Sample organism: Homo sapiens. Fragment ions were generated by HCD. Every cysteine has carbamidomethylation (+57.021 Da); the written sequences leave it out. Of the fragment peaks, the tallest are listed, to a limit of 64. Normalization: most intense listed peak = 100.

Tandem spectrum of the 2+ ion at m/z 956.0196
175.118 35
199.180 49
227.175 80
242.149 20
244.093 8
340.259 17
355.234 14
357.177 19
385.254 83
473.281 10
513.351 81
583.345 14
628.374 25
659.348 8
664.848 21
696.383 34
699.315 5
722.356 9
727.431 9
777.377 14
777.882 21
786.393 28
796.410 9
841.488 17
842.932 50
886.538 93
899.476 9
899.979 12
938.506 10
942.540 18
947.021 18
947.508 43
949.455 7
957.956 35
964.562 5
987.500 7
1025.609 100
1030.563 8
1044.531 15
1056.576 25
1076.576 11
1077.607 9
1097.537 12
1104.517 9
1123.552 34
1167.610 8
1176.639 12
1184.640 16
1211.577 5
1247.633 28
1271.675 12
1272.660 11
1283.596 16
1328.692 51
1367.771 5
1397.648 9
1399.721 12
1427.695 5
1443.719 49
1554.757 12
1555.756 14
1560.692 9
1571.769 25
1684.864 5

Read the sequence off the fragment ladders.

The precursor sits at m/z 956.0196 with charge 2+, so the neutral mass is 1910.025 Da.

y series | from C-terminus | start H2O + H+ (19.018):
y1 175.118: +156.100 = R
y3 385.254: +210.136 = a gap that may be L/I + P (this step gives no order)
y4 513.351: +128.097 = K
y5 628.374: +115.023 = D
y7 841.488: +213.114 = a gap that may be G + R, or N + V (this step gives no order)
y8 942.540: +101.052 = T
y9 1056.576: +114.036 = N
y10 1184.640: +128.064 = Q
y11 1271.675: +87.035 = S
y12 1328.692: +57.017 = G
y13 1443.719: +115.027 = D
y14 1571.769: +128.050 = Q
y15 1684.864: +113.095 = L/I
Delta (MH+ - last y): 226.17 = maybe L/I + L/I

Series: b; read from: N-terminus; start: a proton (1.007):
b2 227.175: +226.168 = maybe L/I + L/I
b3 340.259: +113.084 = L/I
b5 583.345: +243.086 = a gap that may be D + Q, or E + N, or G + W (this step gives no order)

What the steps support is [226.168]LQDGSQNT[213.114]DK[210.136]R; they leave the rest open. Mass does not tell L from I, so L stands for either.

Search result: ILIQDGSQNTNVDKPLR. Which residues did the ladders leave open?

The gap of 226.168 is IL, calculated 226.168.
The gap of 213.114 is NV, calculated 213.111.
The gap of 210.136 is PL, calculated 210.137.
The peptide's calculated mass is 1910.022 Da.

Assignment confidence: 99%
Peak labels: 385.254 = y3; 513.351 = y4; 227.175 = b2; 1328.692 = y12; 842.932 = y15++; 199.180 = a2; 1443.719 = y13; 947.508 = parent-NH3++; 175.118 = y1; 786.393 = y14++; 1571.769 = y14; 1056.576 = y9; 628.374 = y5; 777.882 = y14-NH3++; 664.848 = y12++; 242.149 = int(IQ); 357.177 = int(IQD); 947.021 = parent-H2O++; 942.540 = y8; 841.488 = y7; 340.259 = b3; 1184.640 = y10; 355.234 = int(LIQ); 1555.756 = y14-NH3 13C; 777.377 = y14-H2O++; 583.345 = b5; 1271.675 = y11; 1554.757 = y14-NH3; 899.979 = y16++ 13C; 899.476 = y16++; 722.356 = y13++; 1167.610 = y10-NH3; 244.093 = int(QD); 1684.864 = y15